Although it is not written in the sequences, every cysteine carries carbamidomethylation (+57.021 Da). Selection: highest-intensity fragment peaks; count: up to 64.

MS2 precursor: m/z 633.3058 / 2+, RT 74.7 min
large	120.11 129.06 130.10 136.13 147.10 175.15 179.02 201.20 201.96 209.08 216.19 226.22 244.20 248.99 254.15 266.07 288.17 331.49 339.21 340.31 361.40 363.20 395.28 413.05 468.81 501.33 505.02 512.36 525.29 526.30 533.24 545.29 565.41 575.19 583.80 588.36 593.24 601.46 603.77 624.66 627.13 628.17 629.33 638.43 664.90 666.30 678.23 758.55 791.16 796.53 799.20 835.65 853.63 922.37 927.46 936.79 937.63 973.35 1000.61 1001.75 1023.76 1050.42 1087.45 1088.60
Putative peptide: KPIWLSQM[Oxidation]SC
Match confidence: confident
Monoisotopic mass: 1264.5944 Da
Error: +2.1 ppm
Explained intensity: 37%
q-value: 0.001
Protein's organism: Homo sapiens
Neutral mass: 1264.597 Da
Marked peaks:
* 179.02 = y1
* 209.08 = b2-NH3
* 226.22 = b2
* 266.07 = y2
* 339.21 = b3
* 363.20 = b6 2+
* 413.05 = y3
* 525.29 = b4
* 526.30 = b4 isotope
* 628.17 = y5
* 638.43 = b5
* 927.46 = y7
* 1000.61 = b8
* 1001.75 = b8 isotope
* 1087.45 = b9
* 1088.60 = b9 isotope

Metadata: In terms of species, the sample is from Homo sapiens. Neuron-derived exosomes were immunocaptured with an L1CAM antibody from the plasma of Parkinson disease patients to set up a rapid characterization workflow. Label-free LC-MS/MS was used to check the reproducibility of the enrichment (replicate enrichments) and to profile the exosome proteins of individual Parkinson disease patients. Sample conditions: material: neuron-derived exosomes from blood plasma; clinical group: Parkinson disease; extract: L1CAM immunocapture, S-trap tryptic digest. Protease used: trypsin. These are HCD spectra acquired on Orbitrap Fusion. Low-resolution MS/MS; allow 0.5 m/z on fragment masses.